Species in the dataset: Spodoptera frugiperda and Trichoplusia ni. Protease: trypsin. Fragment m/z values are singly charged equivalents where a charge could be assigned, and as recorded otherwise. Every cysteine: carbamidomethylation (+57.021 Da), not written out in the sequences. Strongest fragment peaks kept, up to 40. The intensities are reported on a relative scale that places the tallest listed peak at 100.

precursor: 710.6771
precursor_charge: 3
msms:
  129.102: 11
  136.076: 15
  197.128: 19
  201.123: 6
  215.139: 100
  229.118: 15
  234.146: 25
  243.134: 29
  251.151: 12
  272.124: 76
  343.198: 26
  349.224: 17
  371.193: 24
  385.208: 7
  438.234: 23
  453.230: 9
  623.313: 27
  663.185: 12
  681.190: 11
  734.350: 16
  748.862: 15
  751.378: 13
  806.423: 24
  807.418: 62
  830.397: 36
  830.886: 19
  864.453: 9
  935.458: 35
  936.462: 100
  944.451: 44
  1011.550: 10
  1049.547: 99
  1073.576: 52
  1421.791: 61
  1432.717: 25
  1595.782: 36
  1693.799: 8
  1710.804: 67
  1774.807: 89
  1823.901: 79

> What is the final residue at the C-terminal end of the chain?
Lysine [K].

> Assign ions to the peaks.
- 234.146: y2+ +SK
- 438.234: y4+ +GF
- 623.313: y6+ +GQ
- 751.378: y7+ +Q
- 864.453: y8+ +L
- 748.862: y13++
- 830.397: y14++ +Y
- 1774.807: y15+ +D
- 944.451: y16++ +L
- 243.134: b2+ +EI
- 129.102: y1-H2O+
- 734.350: y7-NH3+
- 1432.717: y13-CH4SO+
- 1595.782: y14-CH4SO+
- 1710.804: y15-CH4SO+
- 1823.901: y16-CH4SO+
- 935.458: y16-H2O++
- 453.230: b4-H2O+
- 215.139: a2+
- 371.193: internal ELQ
- 136.076: Imm-Y

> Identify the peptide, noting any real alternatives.
EILDYAM[Oxidation]REELQGQGFSK (near certain, 99%)

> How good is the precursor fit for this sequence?
Against the calculated m/z of 710.6772, the error is -0.2 ppm.

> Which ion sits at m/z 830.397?
m/z 830.397, ion y14++, the last 14 residues (YAMREELQGQGFSK), charge 2+.